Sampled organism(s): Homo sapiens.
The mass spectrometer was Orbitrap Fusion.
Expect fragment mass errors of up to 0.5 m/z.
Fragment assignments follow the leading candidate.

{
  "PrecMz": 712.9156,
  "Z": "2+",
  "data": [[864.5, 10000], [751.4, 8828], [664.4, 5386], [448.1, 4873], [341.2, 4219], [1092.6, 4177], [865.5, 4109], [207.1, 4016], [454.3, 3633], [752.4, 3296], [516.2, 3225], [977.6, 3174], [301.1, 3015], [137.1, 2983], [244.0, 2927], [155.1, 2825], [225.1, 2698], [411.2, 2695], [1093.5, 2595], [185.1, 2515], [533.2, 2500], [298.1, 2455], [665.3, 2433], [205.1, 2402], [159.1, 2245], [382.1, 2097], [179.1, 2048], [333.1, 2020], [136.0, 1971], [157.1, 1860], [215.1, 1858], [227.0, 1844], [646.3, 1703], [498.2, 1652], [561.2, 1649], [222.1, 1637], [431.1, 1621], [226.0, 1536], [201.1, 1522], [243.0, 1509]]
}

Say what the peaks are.
155.1 = y1; 341.2 = y3; 454.3 = y4; 664.4 = y6; 751.4 = y7; 864.5 = y8; 977.6 = y9; 1092.6 = y10; 205.1 = b2; 333.1 = b3; 448.1 = b4; 561.2 = b5; 137.1 = y1-H2O; 431.1 = b4-NH3; 533.2 = a5; 646.3 = a6 or y6-H2O; 665.3 = y6 isotope; 752.4 = y7 isotope; 865.5 = y8 isotope; 1093.5 = y10 isotope

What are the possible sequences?
FGQDIISPLLSVK(+8) - 99%